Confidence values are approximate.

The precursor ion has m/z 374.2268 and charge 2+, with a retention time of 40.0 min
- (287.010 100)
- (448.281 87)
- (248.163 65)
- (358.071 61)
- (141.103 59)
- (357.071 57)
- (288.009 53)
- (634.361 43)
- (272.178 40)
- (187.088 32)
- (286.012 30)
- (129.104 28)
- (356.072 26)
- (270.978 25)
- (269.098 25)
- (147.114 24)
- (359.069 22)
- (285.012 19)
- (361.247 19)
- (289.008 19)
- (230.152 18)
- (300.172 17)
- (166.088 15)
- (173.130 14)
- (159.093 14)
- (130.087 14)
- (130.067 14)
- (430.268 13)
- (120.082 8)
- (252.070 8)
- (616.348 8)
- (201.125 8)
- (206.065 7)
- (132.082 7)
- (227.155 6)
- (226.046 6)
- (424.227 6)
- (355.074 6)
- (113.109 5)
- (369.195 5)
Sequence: LWSLTK
Certainty: high
Molecular formula: C36H58N8O9
Calculated mass: 746.4327 Da
Mass error: +8.5 ppm
Explained intensity: 38%
Measured neutral mass: 746.439 Da
Residues the ladder does not order: none
Matched peaks:
* 147.114 = y1 +K
* 248.163 = y2 +T
* 361.247 = y3 +L
* 448.281 = y4 +S
* 634.361 = y5 +W
* 300.172 = b2 +LW
* 129.104 = y1-H2O
* 130.087 = y1-NH3
* 230.152 = y2-H2O
* 430.268 = y4-H2O
* 616.348 = y5-H2O
* 369.195 = b3-H2O
* 272.178 = a2
* 159.093 = W immonium

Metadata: Sample: Homo sapiens. Precursor fragmentation: HCD.